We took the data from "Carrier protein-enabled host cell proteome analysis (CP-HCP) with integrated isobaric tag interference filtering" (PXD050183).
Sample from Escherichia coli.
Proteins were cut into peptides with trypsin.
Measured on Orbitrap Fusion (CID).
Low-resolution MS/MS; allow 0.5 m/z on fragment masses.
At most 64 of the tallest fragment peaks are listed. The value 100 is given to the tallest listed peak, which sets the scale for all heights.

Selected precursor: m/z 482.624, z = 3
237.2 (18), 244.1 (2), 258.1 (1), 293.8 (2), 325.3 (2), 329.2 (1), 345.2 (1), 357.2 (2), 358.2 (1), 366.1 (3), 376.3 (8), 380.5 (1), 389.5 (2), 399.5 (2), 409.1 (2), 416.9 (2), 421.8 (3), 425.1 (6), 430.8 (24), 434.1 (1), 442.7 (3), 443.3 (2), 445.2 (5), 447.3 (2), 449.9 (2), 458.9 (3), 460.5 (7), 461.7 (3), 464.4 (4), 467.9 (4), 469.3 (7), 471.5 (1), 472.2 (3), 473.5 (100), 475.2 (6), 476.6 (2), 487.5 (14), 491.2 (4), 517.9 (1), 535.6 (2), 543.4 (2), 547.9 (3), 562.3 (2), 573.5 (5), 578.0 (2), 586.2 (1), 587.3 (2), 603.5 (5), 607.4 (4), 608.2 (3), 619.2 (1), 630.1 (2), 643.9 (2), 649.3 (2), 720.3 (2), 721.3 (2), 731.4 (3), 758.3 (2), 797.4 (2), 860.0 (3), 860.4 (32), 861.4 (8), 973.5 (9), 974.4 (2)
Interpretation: [TMT6plex]-MIEQEIPK[TMT6plex] [99%]
Mods: a TMT 6/10/11-plex tag on the N-terminus and a TMT 6/10/11-plex tag on K8
Formula: C59[13C]8H114N12[15N]2O18S
Theoretical neutral mass: 1444.8365 Da
Explained intensity: 62%
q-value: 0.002
Source protein: Curved DNA-binding protein (cbpA, Q7AFV7)
Residues: 151-158
Termini: one end was not made by the enzyme
Residues the ladder does not order: M1-E3
Annotated peaks: 237.2: y2²⁺, 376.3: y1, 430.8: b5²⁺, 473.5: y2, 487.5: b6²⁺, 603.5: b3, 731.4: b4, 860.4: b5, 861.4: b5 isotope, 973.5: b6, 974.4: b6 isotope